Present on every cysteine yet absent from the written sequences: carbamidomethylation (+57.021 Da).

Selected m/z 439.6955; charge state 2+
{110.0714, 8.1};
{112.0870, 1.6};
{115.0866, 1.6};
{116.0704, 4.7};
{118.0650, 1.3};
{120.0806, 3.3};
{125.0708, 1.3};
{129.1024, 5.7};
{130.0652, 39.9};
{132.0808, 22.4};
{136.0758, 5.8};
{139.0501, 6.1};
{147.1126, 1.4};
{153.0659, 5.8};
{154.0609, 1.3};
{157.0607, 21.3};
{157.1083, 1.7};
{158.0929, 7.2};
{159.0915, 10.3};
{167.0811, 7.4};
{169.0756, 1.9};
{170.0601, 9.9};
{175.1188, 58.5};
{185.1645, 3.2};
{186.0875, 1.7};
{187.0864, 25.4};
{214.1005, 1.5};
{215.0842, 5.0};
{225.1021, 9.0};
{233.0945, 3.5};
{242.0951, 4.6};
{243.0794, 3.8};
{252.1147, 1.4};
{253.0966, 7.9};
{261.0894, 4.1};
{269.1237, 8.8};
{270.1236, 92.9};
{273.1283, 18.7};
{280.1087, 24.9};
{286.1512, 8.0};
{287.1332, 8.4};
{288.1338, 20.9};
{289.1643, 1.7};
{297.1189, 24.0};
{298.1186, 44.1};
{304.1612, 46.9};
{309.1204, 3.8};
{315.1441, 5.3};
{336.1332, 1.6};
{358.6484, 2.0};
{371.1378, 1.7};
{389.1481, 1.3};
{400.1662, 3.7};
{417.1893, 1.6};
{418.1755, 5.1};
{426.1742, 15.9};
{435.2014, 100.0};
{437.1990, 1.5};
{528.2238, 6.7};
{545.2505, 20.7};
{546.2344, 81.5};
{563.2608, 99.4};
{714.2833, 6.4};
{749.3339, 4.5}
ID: EWQMER
Confidence: 0.99
Could also be: none found
PTMs: none
Chemical formula: C37H55N11O12S
Precursor mass error: +1.4 ppm
Explained intensity: 60%
Bonds covered: 5 of 5
Source protein: Metallophosphoesterase 1 (MPPE1, Q53F39)
Measured neutral mass: 877.376 Da
Order taken from the database: none
Fragment annotation: imm. R-NH3 at 112.0870, y1-H2O at 157.1083, y1-NH3 at 158.0929, imm. W at 159.0915, y1 at 175.1188, internal ME-CO at 233.0945, internal ME-H2O at 243.0794, internal ME at 261.0894, y4-H2O++ at 273.1283, y2-H2O at 286.1512, y2-NH3 at 287.1332, a2 at 288.1338, b2-H2O at 298.1186, y2 at 304.1612, internal WQ at 315.1441, internal QME-H2O at 371.1378, internal QME at 389.1481, y3-H2O at 417.1893, y3-NH3 at 418.1755, b3-H2O at 426.1742, y3 at 435.2014, y4-H2O at 545.2505, y4-NH3 at 546.2344, y4 at 563.2608, y5 at 749.3339

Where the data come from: This sample is of Homo sapiens origin. The digestion used trypsin. Ions fragmented via HCD.